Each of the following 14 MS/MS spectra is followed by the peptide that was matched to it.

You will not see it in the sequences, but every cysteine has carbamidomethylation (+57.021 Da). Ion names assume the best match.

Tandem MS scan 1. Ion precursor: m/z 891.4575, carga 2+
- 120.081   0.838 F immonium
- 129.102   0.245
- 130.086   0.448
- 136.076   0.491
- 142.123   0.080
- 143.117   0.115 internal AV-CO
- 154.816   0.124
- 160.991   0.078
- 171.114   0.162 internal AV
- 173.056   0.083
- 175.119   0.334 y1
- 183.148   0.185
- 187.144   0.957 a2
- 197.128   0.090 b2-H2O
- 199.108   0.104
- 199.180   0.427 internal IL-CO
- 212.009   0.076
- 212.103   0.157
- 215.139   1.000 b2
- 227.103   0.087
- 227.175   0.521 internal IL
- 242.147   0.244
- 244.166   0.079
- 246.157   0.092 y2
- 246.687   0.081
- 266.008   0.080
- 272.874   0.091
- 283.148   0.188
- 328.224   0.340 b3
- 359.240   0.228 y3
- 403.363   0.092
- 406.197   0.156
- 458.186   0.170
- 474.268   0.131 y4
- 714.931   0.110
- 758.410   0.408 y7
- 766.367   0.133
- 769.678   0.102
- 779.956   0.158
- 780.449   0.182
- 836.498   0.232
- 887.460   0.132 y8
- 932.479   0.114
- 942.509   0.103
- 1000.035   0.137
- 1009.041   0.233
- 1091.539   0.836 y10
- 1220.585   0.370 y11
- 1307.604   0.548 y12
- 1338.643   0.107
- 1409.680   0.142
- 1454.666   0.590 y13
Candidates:
* TILFSEGFENAVDLAR (99%)
Modified residues: none

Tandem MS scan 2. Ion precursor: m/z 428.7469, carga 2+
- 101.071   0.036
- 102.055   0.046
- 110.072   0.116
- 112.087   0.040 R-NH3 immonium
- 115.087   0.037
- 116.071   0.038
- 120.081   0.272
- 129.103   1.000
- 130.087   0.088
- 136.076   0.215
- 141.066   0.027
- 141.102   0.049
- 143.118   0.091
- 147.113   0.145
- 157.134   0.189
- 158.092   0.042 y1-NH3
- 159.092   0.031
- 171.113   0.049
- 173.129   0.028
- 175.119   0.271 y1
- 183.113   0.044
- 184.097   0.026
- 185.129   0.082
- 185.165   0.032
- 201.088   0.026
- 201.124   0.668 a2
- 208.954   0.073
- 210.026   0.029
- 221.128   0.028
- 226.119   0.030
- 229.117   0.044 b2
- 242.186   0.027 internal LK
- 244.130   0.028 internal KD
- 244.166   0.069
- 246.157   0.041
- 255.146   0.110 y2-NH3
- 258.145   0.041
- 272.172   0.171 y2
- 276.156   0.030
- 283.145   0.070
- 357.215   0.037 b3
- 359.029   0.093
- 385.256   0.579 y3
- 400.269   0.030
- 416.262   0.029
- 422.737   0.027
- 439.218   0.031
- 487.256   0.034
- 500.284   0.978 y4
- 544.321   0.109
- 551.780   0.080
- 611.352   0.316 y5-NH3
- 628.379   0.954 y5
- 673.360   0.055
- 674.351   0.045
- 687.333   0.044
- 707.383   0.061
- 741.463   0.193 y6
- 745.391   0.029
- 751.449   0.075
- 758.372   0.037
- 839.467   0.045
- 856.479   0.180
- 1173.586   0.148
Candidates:
* DLKDLPR (99%)
Modified residues: none

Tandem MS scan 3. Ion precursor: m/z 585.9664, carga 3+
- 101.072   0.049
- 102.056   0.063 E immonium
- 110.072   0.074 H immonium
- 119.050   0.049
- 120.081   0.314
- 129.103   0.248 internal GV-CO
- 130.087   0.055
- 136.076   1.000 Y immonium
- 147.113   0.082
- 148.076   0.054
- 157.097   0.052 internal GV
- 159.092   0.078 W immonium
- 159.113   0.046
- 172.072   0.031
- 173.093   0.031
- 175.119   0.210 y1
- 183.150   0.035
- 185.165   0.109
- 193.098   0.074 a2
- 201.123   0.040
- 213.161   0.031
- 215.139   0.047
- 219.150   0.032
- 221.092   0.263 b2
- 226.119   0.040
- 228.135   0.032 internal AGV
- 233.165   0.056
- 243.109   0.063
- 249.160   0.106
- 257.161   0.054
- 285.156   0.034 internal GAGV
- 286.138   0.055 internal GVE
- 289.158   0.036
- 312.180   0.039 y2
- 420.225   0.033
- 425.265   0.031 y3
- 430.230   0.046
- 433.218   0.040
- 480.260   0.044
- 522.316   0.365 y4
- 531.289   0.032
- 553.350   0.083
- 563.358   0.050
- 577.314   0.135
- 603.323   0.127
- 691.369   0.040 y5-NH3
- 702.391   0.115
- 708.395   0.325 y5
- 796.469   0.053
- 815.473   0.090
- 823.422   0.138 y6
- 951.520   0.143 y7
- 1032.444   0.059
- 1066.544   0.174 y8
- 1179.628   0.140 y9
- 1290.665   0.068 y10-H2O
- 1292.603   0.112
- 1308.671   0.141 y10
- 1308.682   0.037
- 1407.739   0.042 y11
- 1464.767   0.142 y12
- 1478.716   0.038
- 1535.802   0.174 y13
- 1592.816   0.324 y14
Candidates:
* YGAGVEIDKDWPLHR (99%)
Modified residues: none

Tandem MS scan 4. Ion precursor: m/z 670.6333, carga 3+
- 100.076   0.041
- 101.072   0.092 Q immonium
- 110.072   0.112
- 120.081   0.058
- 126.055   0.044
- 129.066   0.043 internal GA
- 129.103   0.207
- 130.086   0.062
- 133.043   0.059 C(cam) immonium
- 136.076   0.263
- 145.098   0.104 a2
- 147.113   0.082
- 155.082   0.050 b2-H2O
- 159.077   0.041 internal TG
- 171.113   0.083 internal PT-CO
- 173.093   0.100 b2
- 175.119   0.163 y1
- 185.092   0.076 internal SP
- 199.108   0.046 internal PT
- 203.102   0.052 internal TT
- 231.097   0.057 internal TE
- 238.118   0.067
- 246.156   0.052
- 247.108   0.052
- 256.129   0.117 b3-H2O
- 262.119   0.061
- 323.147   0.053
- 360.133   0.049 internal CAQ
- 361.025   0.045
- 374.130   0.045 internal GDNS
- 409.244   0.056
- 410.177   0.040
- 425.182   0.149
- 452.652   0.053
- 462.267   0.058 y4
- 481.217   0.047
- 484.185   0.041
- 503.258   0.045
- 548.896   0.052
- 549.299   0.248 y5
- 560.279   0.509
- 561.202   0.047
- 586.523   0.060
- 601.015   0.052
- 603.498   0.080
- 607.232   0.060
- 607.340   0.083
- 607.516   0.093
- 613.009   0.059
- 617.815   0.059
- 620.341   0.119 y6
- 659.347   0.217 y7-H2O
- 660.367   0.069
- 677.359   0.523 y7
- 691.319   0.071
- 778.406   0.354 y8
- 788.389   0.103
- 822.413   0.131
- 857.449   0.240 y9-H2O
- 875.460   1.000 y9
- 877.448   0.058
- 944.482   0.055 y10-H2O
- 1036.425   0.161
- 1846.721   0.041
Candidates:
* ATTECAQGDNSPTGASSSLR (90%)
Modified residues: only the fixed ones

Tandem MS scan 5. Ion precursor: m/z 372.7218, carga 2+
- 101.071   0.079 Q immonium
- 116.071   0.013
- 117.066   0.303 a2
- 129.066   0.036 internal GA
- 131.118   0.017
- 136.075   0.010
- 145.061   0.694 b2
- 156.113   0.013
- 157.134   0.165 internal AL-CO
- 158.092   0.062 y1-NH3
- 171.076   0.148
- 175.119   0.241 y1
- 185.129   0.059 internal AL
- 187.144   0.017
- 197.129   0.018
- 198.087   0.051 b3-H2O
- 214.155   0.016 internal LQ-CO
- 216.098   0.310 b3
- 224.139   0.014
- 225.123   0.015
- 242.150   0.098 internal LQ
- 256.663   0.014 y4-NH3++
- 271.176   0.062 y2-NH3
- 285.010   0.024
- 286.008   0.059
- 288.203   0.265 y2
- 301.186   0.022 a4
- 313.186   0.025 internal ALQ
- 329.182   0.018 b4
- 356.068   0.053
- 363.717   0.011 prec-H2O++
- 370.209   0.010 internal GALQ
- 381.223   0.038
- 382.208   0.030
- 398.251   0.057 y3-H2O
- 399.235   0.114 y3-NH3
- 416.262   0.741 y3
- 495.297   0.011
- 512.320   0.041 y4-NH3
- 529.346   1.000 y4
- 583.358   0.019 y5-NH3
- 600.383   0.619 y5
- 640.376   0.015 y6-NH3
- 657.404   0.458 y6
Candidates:
* SGALQLR (95%)
Modified residues: none

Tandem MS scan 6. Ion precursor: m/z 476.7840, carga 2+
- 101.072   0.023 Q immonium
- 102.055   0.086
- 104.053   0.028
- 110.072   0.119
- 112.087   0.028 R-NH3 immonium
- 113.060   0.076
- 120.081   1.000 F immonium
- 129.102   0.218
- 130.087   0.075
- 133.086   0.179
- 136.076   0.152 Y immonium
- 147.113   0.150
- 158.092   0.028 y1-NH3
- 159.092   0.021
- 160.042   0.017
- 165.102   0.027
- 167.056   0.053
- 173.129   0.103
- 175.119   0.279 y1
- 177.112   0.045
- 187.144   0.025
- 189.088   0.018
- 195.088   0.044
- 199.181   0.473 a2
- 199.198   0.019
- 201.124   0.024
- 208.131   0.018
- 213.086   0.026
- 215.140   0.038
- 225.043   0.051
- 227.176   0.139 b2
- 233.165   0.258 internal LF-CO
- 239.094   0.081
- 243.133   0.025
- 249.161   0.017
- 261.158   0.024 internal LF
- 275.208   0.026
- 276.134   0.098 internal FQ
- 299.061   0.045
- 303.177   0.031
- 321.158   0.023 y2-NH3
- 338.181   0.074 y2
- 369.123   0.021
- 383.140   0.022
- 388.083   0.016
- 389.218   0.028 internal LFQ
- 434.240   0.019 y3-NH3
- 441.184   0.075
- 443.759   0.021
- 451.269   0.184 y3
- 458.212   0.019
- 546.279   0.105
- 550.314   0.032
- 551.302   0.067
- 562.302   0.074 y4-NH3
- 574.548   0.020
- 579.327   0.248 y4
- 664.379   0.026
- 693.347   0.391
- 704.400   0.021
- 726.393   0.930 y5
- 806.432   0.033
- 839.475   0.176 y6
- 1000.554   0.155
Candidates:
* LLFQLYR (99%)
Modified residues: none

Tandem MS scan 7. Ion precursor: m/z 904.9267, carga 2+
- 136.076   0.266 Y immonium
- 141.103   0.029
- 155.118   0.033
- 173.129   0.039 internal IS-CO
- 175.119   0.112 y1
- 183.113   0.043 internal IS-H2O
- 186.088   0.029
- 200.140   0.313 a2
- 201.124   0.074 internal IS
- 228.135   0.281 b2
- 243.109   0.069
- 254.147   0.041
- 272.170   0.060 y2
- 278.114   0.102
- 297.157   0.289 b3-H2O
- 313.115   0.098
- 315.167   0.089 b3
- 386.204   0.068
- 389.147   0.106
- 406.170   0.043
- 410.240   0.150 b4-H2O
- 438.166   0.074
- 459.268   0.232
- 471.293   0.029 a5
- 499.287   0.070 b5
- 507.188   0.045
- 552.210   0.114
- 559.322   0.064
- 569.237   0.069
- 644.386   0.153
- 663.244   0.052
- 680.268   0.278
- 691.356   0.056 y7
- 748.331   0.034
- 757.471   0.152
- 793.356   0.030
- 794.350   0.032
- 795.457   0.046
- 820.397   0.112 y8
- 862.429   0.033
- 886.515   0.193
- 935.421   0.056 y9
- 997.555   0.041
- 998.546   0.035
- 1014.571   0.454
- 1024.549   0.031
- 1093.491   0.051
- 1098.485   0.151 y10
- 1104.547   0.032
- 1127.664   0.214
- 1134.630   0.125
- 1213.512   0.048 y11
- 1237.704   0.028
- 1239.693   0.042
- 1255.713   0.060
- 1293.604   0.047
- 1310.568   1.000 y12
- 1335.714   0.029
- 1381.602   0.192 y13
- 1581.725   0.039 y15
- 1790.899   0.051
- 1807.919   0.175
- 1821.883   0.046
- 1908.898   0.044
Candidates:
* NISLAPDYDEGSFGAPR (99%)
Modified residues: none

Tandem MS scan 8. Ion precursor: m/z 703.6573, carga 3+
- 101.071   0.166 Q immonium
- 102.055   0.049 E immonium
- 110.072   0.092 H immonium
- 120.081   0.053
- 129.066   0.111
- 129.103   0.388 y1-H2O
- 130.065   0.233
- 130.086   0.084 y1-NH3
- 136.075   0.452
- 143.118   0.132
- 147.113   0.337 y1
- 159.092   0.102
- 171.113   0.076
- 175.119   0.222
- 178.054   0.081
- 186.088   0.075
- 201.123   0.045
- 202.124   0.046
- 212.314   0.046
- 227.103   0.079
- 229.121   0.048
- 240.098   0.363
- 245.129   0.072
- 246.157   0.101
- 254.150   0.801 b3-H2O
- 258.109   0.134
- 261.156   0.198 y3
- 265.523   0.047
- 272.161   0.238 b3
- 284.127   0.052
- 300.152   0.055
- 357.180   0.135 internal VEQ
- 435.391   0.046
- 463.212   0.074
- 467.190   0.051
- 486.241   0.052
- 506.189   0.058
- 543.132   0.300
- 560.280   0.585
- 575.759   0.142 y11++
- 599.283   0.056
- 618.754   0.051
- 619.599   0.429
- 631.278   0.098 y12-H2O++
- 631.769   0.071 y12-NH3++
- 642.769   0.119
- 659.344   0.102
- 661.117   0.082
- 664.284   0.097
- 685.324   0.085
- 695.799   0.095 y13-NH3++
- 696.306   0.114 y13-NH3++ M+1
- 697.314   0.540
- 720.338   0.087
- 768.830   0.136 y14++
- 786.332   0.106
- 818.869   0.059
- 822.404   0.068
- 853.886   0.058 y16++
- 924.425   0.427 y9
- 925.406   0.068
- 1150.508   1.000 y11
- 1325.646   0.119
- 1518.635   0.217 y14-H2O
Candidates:
* GTLMAVEQEPEPNHEADGGK (90%)
Modified residues: none

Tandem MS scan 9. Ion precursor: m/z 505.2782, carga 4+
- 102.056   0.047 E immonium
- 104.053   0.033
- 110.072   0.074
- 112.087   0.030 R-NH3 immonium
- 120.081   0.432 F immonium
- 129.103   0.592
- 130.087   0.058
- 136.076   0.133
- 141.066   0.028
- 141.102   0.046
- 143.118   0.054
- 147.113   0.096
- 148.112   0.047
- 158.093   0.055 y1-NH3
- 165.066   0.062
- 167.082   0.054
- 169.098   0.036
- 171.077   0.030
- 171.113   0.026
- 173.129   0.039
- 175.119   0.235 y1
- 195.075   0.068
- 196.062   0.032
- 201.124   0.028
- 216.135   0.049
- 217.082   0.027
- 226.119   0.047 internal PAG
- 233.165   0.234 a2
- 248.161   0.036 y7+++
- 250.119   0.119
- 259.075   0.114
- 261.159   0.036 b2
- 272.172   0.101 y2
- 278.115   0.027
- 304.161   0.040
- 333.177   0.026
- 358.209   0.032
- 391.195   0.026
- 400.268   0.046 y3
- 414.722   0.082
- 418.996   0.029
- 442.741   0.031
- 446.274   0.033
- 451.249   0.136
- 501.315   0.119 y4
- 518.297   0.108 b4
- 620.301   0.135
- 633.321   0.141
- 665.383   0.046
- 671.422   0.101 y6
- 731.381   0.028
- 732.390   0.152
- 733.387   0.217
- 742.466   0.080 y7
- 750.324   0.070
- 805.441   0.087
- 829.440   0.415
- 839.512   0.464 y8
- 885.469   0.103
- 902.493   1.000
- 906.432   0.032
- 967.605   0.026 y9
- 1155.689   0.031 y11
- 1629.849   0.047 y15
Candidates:
* FIKEETDTSKPAGLTKPR (99%)
Modified residues: none

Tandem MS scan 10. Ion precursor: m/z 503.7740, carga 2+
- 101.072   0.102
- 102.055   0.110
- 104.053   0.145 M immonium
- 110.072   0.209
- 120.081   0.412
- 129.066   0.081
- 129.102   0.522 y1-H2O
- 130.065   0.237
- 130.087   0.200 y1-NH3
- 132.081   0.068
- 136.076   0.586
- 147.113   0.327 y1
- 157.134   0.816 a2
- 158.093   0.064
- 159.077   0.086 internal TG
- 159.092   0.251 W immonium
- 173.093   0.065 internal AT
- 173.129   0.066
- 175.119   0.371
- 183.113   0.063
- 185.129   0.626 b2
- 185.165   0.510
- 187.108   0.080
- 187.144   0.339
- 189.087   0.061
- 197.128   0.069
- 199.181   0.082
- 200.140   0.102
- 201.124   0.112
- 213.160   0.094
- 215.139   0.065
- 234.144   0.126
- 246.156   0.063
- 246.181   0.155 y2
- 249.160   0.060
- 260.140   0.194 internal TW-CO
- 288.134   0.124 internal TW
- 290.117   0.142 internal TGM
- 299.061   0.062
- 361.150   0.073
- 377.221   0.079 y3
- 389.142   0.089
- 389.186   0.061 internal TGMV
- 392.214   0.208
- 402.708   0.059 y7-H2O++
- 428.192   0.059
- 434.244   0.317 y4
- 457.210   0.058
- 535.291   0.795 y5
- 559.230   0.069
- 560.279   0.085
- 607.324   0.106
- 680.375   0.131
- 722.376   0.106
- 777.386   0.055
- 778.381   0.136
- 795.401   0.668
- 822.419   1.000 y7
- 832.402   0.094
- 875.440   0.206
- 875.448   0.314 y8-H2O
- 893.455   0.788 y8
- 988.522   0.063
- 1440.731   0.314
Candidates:
* IATWTGMVK (99%)
Modified residues: none

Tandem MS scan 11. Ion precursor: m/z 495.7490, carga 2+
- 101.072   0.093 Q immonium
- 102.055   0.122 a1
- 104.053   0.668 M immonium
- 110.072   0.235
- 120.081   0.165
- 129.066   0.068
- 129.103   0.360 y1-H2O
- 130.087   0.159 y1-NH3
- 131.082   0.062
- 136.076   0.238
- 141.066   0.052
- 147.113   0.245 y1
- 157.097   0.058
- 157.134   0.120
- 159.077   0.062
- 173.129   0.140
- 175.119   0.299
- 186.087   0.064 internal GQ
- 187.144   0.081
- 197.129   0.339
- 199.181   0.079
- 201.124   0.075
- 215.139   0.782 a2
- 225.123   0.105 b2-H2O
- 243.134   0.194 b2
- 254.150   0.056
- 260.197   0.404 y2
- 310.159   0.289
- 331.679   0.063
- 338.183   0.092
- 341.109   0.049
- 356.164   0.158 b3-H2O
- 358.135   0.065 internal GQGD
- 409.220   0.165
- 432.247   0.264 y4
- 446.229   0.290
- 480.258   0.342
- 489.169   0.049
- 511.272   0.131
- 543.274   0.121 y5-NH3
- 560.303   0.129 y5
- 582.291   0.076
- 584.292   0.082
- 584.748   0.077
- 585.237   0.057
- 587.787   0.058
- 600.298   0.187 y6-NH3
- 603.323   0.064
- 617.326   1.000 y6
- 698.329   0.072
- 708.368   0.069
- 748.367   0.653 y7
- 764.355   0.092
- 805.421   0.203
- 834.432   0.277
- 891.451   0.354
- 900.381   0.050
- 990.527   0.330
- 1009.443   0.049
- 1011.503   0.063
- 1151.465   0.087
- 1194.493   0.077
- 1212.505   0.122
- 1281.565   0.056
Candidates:
* ELMGQGDLK (99%)
Modified residues: none

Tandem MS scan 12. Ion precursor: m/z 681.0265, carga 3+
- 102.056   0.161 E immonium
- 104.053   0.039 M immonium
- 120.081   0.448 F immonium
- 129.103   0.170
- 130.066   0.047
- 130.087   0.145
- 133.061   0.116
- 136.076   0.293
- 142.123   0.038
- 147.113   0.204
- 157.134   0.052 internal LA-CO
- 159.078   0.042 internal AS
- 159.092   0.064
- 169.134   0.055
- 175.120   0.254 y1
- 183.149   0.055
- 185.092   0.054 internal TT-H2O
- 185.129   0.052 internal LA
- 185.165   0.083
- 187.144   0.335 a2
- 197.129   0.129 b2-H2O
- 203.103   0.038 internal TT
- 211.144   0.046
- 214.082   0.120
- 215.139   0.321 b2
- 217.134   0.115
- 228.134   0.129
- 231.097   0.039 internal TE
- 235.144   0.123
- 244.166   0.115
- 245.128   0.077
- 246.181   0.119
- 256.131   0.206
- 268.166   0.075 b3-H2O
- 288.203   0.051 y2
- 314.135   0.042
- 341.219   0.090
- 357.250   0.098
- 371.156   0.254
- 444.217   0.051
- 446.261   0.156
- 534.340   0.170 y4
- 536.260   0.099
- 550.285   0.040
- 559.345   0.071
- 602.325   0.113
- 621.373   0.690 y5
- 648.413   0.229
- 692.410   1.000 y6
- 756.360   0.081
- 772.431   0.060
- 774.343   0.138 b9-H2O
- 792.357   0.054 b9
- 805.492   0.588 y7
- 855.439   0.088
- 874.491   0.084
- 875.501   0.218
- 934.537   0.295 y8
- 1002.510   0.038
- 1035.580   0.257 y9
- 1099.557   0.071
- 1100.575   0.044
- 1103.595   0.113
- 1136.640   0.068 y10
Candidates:
* LTAGGSSMSLTTELASFVLR (99%)
Modified residues: none

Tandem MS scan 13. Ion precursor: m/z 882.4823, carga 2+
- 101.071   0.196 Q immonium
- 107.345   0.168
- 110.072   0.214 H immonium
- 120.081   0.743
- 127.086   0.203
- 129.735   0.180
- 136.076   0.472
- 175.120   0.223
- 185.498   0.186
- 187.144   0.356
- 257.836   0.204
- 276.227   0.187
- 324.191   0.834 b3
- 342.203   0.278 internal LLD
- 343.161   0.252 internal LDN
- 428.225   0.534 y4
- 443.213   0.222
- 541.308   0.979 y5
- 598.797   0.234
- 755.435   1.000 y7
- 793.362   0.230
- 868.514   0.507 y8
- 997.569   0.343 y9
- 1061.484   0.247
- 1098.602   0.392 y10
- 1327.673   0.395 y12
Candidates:
* (pyro)-QVLLDNTELTILSGHK (99%)
Modified residues: cyclisation to pyroglutamate on the N-terminus

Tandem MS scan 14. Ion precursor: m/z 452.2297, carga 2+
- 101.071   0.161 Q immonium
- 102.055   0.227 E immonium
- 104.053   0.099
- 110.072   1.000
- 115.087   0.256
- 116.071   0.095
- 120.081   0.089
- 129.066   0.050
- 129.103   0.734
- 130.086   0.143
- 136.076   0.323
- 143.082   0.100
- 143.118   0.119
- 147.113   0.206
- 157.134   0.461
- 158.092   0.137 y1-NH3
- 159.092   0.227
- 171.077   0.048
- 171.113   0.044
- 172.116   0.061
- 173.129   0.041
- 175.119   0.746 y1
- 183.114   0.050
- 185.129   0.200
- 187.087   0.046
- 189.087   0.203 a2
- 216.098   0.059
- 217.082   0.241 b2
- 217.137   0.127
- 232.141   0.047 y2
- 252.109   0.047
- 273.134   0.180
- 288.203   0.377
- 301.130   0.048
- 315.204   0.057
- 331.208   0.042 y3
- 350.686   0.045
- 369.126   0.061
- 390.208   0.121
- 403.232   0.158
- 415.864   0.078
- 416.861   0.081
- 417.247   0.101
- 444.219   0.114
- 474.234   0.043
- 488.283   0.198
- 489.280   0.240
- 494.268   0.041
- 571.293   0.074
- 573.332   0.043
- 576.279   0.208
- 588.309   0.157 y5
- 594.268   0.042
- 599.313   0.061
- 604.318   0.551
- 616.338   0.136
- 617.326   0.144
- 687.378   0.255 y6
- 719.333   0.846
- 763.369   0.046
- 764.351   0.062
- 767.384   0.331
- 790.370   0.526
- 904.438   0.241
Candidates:
* SEVQEVGR (85%)
Modified residues: none

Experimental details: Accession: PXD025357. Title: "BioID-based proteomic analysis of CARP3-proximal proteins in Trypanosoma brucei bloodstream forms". Biological source: Trypanosoma brucei. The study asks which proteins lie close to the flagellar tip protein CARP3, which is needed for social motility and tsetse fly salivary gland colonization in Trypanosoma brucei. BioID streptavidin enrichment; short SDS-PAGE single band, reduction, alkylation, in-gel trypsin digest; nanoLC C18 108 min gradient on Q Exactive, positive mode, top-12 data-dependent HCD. Protease: trypsin. The experiment used Q Exactive as its mass spectrometer. The software merged each recognised isotope cluster into one peak at charge 1.